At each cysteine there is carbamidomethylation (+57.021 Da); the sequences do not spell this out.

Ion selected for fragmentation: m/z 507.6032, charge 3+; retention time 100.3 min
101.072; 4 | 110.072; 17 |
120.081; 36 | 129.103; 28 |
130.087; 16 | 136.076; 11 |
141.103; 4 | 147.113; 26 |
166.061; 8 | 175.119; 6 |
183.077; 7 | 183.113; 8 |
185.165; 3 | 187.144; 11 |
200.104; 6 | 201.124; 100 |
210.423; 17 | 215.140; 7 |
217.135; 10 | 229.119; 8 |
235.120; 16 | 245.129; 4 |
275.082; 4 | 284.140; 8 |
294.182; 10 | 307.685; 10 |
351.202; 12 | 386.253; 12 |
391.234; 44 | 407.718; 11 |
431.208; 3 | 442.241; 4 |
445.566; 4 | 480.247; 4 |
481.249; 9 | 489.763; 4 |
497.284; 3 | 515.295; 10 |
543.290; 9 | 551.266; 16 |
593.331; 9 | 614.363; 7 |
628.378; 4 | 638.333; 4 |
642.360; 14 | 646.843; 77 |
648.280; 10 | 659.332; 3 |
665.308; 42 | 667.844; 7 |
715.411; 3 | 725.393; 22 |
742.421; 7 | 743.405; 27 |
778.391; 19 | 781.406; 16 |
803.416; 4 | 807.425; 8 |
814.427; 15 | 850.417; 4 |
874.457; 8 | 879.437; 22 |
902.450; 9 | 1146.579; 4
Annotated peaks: y1 +K 147.113, y2 +F 294.182, y3 +P 391.234, y4 +C 551.266, y5 +N 665.308, y6 +I 778.391, y7 +T 879.437, y8²⁺ +V 489.763, y11²⁺ +GRT 646.843, b2 +DL 229.119, b4 +GR 442.241, b5 +T 543.290, b6 +V 642.360, b7 +T 743.405, y1-H2O 129.103, y1-NH3 130.087, y5-NH3 648.280, y8-NH3²⁺ 481.249, y11-NH3²⁺ 638.333, b7-H2O 725.393, a2 201.124, a5 515.295, a6 614.363, a7 715.411, internal-TI-CO 187.144, internal-TI 215.140, internal-PF-CO 217.135, internal-PF 245.129, internal-NC 275.082, immonium F 120.081
Shortlist:
1. DLGRTVTINCPFK: secure, 99%
Chemical formula: C66H109N19O20S | Bond coverage: 10 of 12 | From protein: Polymeric immunoglobulin receptor (PIGR, P01833) | Protein's organism: Homo sapiens | Measured neutral mass: 1519.788 Da | Residues whose order the peaks leave open: D1-L2, G3-R4

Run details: Sample organism: Homo sapiens. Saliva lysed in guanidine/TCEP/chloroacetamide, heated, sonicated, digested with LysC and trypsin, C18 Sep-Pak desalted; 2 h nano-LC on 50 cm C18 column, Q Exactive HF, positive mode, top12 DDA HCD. Conditions of this sample: material: stimulated saliva; extract: LysC and trypsin digest; method: nano-LC C18 reversed phase, Q Exactive HF, top12 DDA HCD. Fragmented by HCD.